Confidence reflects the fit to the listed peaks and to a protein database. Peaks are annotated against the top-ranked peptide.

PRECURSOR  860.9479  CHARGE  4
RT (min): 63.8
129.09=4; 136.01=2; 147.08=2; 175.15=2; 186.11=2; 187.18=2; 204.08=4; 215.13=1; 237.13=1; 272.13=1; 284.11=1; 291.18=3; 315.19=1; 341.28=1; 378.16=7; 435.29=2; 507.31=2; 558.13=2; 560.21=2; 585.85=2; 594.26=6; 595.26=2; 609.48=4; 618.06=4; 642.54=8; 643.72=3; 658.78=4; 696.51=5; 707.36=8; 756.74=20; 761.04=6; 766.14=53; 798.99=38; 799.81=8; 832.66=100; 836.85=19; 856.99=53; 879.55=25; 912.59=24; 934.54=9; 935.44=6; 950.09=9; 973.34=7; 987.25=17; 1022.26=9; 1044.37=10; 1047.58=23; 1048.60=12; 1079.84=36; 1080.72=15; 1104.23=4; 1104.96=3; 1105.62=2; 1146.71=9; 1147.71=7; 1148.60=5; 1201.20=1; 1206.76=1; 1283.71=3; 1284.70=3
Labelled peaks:
b_21 3+ 798.99
b_19 2+ 1079.84
b_23 3+ 879.55
y_10 1047.58
b_14 2+ or b_22 3+ 836.85
b_17 2+ 987.25
y_10 M+1 1048.60
b_18 2+ 1044.37
b_27 3+ 1022.26
y_9 934.54
b_25 3+ 950.09
y_11 1146.71
y_12 2+ 642.54
y_7 707.36
y_11 M+1 1147.71
y_4 378.16
y_9 M+1 935.44
y_6 594.26
b_9 2+ 618.06
y_2 204.08
y_1-H2O 129.09
y_22 2+ 1104.23
y_3 291.18
y_12 M+1 1284.70
y_12 1283.71
b_3 435.29
y_5 507.31
y_6 M+1 595.26
y_1 147.08
What it could be: {"DYRPVHYFRPVVAATAENAHVLQVLSESSGK": "99%"}
Share of listed intensity explained: 46%
Bonds covered: 16 of 30
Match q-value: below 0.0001
Organism: Mus musculus
Precursor neutral mass: 3439.762 Da

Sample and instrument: The sample was sourced from Mus musculus. Sample conditions: strain: TX1072 female embryonic stem cell line or derived clone; material: embryonic stem cell nuclear extract; extract: anti-FLAG immunoprecipitation, on-bead digest. Proteolysis was carried out with trypsin. The spectra come from Orbitrap Fusion, and fragmentation was by HCD. The fragment scans are low resolution (about ±0.5 m/z).